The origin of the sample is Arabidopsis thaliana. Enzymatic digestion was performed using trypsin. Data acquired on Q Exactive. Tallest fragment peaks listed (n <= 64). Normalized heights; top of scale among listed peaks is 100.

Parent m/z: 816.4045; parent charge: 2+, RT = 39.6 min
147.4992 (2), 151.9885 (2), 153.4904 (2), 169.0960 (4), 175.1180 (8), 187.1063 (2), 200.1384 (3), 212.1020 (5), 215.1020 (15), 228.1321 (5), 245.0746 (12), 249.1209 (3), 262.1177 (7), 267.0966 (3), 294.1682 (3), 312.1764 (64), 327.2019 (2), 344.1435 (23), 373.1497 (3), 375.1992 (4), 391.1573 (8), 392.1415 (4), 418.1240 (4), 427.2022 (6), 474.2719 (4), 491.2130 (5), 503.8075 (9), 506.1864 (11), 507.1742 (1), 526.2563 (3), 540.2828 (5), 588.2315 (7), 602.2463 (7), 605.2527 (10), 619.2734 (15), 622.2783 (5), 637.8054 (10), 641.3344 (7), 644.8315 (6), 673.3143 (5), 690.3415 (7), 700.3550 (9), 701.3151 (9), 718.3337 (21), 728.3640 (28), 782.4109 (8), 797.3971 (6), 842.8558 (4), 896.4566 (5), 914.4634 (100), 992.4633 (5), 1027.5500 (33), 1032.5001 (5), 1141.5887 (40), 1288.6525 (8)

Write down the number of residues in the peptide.
Number of residues: 14.

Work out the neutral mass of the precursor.
Evaluating 2 × (m/z − 1.00728) gives 1630.794 Da.

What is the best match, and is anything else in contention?
VDEFNLVSSTIDHR
Probability: 99%

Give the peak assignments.
- 175.1180: y1
- 312.1764: y2
- 427.2022: y3
- 540.2828: y4
- 641.3344: y5
- 728.3640: y6
- 914.4634: y8
- 1027.5500: y9
- 1141.5887: y10
- 1288.6525: y11
- 644.8315: y11²⁺
- 215.1020: b2
- 344.1435: b3
- 491.2130: b4
- 605.2527: b5
- 718.3337: b6
- 294.1682: y2-H2O
- 896.4566: y8-H2O
- 588.2315: b5-NH3
- 701.3151: b6-NH3
- 187.1063: a2
- 690.3415: a6
- 200.1384: internal-NL-CO
- 228.1321: internal-NL
- 245.0746: internal-DE
- 262.1177: internal-FN
- 327.2019: internal-NLV
- 373.1497: internal-EFN-H2O
- 375.1992: internal-FNL
- 391.1573: internal-EFN
- 392.1415: internal-DEF
- 474.2719: internal-FNLV
- 506.1864: internal-DEFN

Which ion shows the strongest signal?
m/z 914.4634 represents y8, namely the last 8 residues (VSSTIDHR), charge 1+.

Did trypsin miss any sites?
The peptide contains none.